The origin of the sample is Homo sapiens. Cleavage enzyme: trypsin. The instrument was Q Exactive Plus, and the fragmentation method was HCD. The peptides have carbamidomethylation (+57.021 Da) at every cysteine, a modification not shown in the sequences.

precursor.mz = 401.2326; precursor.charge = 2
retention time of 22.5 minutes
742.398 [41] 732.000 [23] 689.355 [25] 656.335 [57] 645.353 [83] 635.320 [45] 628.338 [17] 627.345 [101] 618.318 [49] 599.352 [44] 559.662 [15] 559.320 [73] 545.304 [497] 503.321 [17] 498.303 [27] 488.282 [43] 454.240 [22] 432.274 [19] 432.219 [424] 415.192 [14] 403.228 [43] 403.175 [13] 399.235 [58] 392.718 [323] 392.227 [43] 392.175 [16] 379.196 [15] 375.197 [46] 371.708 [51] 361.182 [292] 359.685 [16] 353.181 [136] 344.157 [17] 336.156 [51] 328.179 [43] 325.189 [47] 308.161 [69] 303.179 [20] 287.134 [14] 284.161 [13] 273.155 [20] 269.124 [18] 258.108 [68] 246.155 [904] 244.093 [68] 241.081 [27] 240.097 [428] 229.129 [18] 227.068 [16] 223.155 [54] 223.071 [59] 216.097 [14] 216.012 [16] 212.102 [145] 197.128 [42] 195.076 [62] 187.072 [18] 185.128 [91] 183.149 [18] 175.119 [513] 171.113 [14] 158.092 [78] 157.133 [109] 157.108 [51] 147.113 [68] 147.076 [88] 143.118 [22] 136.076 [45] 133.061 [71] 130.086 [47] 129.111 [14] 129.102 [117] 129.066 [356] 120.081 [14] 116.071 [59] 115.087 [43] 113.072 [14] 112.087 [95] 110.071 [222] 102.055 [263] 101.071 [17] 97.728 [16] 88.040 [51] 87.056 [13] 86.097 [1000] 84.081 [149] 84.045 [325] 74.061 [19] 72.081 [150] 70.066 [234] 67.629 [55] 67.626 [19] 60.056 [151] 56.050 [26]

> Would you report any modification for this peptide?
Nope.

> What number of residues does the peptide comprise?
7 residues in total.

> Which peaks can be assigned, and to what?
86.097 -> imm. L/I | 246.155 -> y2 | 175.119 -> y1 | 545.304 -> y5 | 432.219 -> y4 | 84.045 -> imm. Q-NH3 | 392.718 -> prec-NH3 2+ | 361.182 -> y3 | 84.081 -> imm. K-NH3 | 157.133 -> int. IA-CO | 627.345 -> b6 | 112.087 -> imm. R-NH3 | 185.128 -> int. IA | 158.092 -> y1-NH3 | 258.108 -> int. ADA | 656.335 -> y6-NH3 | 157.108 -> y1-H2O | 88.040 -> imm. D | 599.352 -> a6 | 328.179 -> y6-H2O 2+ | 392.227 -> prec-H2O 2+ | 273.155 -> y5 2+ | 229.129 -> y2-NH3 | 187.072 -> int. AD | 101.071 -> imm. Q | 344.157 -> y3-NH3 | 415.192 -> y4-NH3

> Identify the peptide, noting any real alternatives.
* KQIADAR (confidence 0.98)

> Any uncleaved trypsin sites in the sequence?
missed=1; after K1.

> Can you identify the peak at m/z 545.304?
m/z 545.304 is identified as y5, representing the last 5 residues (IADAR), charge 1+.

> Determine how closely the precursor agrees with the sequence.
The error is +0.2 ppm relative to the theoretical m/z of 401.2325.

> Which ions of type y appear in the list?
y1, y2, y3, y4 and y5.